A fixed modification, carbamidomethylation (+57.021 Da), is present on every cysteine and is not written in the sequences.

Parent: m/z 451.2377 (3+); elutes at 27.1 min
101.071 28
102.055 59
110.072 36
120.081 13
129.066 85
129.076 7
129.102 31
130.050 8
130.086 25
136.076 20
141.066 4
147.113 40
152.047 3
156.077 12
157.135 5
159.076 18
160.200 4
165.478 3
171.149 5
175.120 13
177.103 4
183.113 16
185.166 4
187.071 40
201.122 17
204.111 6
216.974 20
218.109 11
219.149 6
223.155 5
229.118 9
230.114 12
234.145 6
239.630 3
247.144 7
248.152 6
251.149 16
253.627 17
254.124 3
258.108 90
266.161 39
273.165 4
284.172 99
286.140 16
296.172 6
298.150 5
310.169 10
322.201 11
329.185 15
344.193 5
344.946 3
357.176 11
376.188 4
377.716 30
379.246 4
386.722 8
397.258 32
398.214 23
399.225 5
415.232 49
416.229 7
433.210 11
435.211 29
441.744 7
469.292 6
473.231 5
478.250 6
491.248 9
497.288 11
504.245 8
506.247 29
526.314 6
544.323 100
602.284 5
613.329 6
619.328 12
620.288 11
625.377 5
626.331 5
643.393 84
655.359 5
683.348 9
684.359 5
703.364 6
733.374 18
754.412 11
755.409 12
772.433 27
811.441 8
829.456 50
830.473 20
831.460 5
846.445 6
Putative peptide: (+26.02)-RDHALLEEQSK (tentative, 55%); else something else (tentative, 45%)
Ion assignments: [(147.113, "y1"), (234.145, "y2"), (491.248, "y4"), (620.288, "y5"), (733.374, "y6"), (298.150, "b2"), (435.211, "b3"), (218.109, "b3++"), (506.247, "b4"), (253.627, "b4++"), (619.328, "b5"), (310.169, "b5++"), (129.102, "y1-H2O"), (130.086, "y1-NH3"), (344.193, "y3-H2O"), (473.231, "y4-H2O"), (602.284, "y5-H2O"), (141.066, "b2-NH3++"), (478.250, "a4"), (101.071, "immonium Q"), (102.055, "immonium E"), (110.072, "immonium H")]

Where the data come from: Sample: Mus musculus. Recorded for this sample: strain: C57BL/6; material: jejunum enterocytes. Proteins were proteolysed with trypsin. Fragmentation: HCD.